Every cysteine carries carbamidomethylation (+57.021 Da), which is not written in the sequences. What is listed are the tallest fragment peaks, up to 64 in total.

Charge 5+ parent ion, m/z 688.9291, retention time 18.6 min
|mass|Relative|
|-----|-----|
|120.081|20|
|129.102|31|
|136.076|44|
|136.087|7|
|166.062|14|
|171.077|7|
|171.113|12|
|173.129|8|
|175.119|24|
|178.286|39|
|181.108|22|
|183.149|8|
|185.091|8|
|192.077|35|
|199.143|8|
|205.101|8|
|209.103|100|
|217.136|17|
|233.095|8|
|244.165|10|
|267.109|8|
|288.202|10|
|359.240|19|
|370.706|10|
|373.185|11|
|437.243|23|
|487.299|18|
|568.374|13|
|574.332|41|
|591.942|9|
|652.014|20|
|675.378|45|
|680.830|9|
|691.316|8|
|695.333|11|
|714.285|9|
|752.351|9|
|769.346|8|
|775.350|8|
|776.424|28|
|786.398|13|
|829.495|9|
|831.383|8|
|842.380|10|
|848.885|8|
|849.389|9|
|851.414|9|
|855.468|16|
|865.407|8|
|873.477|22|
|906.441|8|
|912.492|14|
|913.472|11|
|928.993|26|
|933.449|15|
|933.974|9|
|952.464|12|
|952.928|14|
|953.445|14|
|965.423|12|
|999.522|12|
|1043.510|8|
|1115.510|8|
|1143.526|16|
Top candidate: AHPFQNMSSTIHPSHTMPSFSTSGPTTSQAIR - probable, 90%
Chemical formula: C147H226N44O48S2
Calculated monoisotopic mass: 3439.6038 Da
Precursor mass error: +1.6 ppm
Backbone bonds with an ion: 11 of 31
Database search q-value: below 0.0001
Taxon: Mus musculus
Precursor neutral mass: 3439.609 Da
What each peak is:
mz,ion
175.119,y1
288.202,y2
359.240,y3
487.299,y4
574.332,y5
675.378,y6
776.424,y7
873.477,y8
437.243,y8^2+
209.103,b2
591.942,b16^3+
952.928,b17^2+
855.468,y8-H2O
912.492,y9-H2O
913.472,y9-NH3
999.522,y10-H2O
181.108,a2
185.091,int(PS)
205.101,int(TM-CO)
233.095,int(TM)
373.185,int(PFQ)
120.081,Imm-F

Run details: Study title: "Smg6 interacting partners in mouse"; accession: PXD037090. The sample is from Mus musculus. The study asks how the NMD endonuclease SMG6 acts in male germ cells and whether it links to the chromatoid body and the piRNA pathway. Testis lysates from adult mice were immunoprecipitated with anti-SMG6, anti-SMG7 or rabbit IgG control, and the bound proteins were identified by mass spectrometry. For digestion, trypsin was used. Acquisition details: instrument LTQ Orbitrap Elite, fragmentation HCD.